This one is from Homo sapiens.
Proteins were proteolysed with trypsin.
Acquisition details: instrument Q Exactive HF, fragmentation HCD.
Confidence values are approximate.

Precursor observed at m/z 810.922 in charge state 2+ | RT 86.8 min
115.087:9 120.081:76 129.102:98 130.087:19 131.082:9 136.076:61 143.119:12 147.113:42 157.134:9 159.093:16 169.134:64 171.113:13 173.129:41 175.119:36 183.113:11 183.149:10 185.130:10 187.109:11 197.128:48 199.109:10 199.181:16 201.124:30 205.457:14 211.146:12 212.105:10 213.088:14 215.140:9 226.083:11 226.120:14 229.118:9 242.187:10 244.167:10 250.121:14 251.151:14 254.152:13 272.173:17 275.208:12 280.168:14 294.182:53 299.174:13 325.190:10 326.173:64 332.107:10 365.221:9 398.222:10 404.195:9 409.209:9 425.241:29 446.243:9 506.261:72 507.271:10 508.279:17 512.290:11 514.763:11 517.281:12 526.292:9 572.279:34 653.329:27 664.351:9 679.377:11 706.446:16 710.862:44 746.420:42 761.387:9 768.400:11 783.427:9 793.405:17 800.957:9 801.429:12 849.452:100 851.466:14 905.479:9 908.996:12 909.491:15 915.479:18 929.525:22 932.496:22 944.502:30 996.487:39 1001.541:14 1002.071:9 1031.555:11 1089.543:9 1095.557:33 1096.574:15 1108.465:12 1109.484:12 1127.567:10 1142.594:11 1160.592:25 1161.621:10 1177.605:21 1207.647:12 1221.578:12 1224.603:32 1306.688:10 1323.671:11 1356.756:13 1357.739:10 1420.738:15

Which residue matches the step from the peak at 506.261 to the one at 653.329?
The separation is 147.068, consistent with phenylalanine (F) at residue mass 147.068.

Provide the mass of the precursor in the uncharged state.
1619.829 Da, from (m/z − 1.00728) × 2.

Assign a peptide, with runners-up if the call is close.
VTPVEVM[+15.9949]PVFPDFK [secure]

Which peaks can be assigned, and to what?
120.08 → imm F
129.10 → y1-H2O
130.09 → y1-NH3
147.11 → y1
173.13 → a2
183.11 → b2-H2O
201.12 → b2
280.17 → b3-H2O
294.18 → y2
326.17 → internal PVE
409.21 → y3
425.24 → internal PVEV
506.26 → y4
508.28 → b5-H2O
526.29 → b5
572.28 → internal PVEVM[+15.9949]
653.33 → y5
710.86 → y12++
761.39 → y13++
849.45 → y7
932.50 → y8-CH4SO
996.49 → y8
1031.56 → y9-CH4SO
1095.56 → y9
1224.60 → y10
1323.67 → y11

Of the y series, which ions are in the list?
y1, y2, y3, y4, y5, y7, y8, y9, y10, y11, y12 and y13.